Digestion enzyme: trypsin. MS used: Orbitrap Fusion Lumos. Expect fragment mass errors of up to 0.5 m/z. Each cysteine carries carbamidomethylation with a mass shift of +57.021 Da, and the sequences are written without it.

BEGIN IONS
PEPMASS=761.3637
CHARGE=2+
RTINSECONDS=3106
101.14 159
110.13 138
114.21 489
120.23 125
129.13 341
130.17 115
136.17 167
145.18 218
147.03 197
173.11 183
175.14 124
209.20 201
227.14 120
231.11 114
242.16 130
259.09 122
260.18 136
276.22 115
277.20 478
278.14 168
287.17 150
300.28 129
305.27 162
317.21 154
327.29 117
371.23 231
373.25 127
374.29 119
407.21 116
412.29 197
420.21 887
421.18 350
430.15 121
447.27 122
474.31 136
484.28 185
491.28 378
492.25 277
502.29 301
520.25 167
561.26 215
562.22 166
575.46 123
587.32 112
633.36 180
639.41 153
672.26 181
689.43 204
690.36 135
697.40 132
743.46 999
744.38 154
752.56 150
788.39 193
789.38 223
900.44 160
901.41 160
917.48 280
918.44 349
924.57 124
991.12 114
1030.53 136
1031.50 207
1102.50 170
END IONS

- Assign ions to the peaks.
  y1 +K (147.03), y2 +E (276.22), y4 +GN (447.27), y5 +N (561.26), y6 +Q (689.43), y7 +V (788.39), y8 +E (917.48), y9 +L (1030.53), b4 (492.25), y1-H2O (129.13), y2-NH3 (259.09), y4-NH3 (430.15), y6-NH3 (672.26), y8-NH3 (900.44), b5-H2O (587.32), p-H2O^2 (752.56), Imm-Y (136.17)

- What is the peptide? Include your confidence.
  (+43.01)-VYDALEVQNGNEK
ID confidence: 0.85